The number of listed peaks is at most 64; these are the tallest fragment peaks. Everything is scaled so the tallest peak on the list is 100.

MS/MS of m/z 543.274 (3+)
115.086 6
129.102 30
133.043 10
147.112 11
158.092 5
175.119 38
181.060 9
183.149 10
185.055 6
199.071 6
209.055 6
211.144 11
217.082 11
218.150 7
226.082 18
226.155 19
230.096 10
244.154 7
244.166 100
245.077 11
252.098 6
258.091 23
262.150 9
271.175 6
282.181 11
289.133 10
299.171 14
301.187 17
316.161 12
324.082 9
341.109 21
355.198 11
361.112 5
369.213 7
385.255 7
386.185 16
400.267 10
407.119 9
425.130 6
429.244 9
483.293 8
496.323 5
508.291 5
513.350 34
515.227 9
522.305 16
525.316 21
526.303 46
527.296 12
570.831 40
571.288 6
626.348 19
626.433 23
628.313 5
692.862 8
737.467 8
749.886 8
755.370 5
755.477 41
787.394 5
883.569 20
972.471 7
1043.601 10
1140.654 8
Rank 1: ENDEPC(+57.02)KEILRPK
Probability correct: 99%
Elemental formula: C68H114N20O24S
Calculated monoisotopic mass: 1626.8036 Da
Intensity explained: 60%
Precursor neutral mass: 1626.800 Da
Residues whose order the peaks leave open: D3-E4
Interpreted peaks: y1-H2O 129.10 | imm. C(cam) 133.04 | y1 147.11 | internal DE-CO 217.08 | b2-H2O 226.08 | y2-H2O 226.16 | internal PC(+57.02)-CO 230.10 | y2 244.17 | internal DE 245.08 | internal PC(+57.02) 258.09 | internal C(+57.02)K 289.13 | b3-H2O 341.11 | internal PC(+57.02)K 386.19 | y3 400.27 | y4-NH3 496.32 | y4 513.35 | internal EPC(+57.02)K 515.23 | y8²⁺ 522.31 | y9²⁺ 570.83 | y10-H2O²⁺ 626.35 | y5 626.43 | internal PC(+57.02)KEI 628.31 | y11²⁺ 692.86 | y6-H2O 737.47 | y12²⁺ 749.89 | y6 755.48 | y7 883.57 | y8 1043.60 | y9 1140.65

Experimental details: Peptides were produced with trypsin as the protease. Instrument = Q Exactive.